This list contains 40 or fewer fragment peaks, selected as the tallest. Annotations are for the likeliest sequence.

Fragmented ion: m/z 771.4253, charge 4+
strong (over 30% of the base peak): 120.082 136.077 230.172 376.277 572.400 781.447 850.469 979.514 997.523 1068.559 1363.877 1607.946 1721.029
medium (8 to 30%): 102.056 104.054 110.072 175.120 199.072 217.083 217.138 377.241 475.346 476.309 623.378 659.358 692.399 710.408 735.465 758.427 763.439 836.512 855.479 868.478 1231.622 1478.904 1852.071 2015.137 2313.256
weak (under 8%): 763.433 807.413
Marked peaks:
mz,ion
376.277,y1 +K[TMT6plex]
475.346,y2 +V
572.400,y3 +P
735.465,y4 +Y
836.512,y5 +T
1363.877,y8 +GK[TMT6plex]I
1478.904,y9 +D
1607.946,y10 +E
1721.029,y11 +I
1852.071,y12 +M
2015.137,y13 +Y
377.241,b1 +[TMT6plex]-F
476.309,b2 +V
623.378,b3 +F
710.408,b4 +S
781.447,b5 +A
868.478,b6 +S
997.523,b7 +E
1068.559,b8 +A
1231.622,b9 +Y
692.399,b4-H2O
763.433,b5-H2O
850.469,b6-H2O
979.514,b7-H2O
199.072,internal SE-H2O
217.083,internal SE
659.358,internal EDGK[TMT6plex]
102.056,Imm-E
104.054,Imm-M
120.082,Imm-F
136.077,Imm-Y
230.172,tag ion
Best match: [TMT6plex]-FVFSASEAYMIEDGK[TMT6plex]ITYPVK[TMT6plex]
Conf.: 0.99
Runners-up: none found
Modifications: a TMT 6/10/11-plex tag on the N-terminus, a TMT 6/10/11-plex tag on K15 and a TMT 6/10/11-plex tag on K21; Formula: C136[13C]12H227N26[15N]3O39S; Explained intensity: 93%; Bonds covered: 18 of 20; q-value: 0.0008; Precursor neutral mass: 3081.672 Da

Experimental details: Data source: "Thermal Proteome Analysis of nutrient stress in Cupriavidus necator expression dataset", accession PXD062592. The biological material was derived from Cupriavidus necator H16. The sample: strain: H16; material: cells. Protein digestion was performed with trypsin. Spectra were acquired on Q Exactive. Fragment m/z values are singly charged equivalents where a charge could be assigned, and as recorded otherwise.